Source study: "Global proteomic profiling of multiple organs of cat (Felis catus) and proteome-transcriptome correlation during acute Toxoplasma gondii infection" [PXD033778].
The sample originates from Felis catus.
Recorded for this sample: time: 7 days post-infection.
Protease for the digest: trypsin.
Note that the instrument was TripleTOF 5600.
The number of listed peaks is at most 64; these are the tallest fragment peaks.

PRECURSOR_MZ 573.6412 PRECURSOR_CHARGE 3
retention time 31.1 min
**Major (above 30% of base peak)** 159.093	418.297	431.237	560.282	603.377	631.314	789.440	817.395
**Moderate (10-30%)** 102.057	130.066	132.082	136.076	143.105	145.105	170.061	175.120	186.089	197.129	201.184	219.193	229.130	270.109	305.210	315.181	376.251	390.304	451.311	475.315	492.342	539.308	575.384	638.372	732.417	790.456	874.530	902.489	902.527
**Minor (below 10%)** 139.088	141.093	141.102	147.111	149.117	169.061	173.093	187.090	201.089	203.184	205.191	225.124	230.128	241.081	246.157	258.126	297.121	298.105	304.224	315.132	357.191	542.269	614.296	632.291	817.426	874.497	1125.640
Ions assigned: 159.093: imm W | 631.314: y6 | 418.297: b1 | 789.440: b5 | 817.395: y7 | 431.237: y4 | 560.282: y5 | 603.377: b3 | 475.315: b2 | 175.120: y1 | 902.527: b6 | 732.417: b4 | 186.089: internal GQ | 390.304: a1 | 874.530: a6 | 102.057: imm E | 575.384: a3 | 229.130: y2-NH3 | 201.089: internal AE | 297.121: internal GQE-H2O | 315.132: internal GQE | 230.128: internal WA-CO | 357.191: y3-NH3 | 614.296: y6-NH3 | 258.126: internal WA | 173.093: internal AE-CO | 542.269: y5-H2O | 246.157: y2
Peptide: [iTRAQ8plex]-LGQEGLWAEGQAR (0.99)
PTMs: an iTRAQ 8-plex tag on the N-terminus
Theoretical neutral mass: 1717.9054 Da
Intensity explained: 64%
Bonds covered: 11 of 12
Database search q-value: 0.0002
Protein: IF rod domain-containing protein (SYNM, A0ABI7WH75)
Species: Felis catus
Precursor neutral mass: 1717.902 Da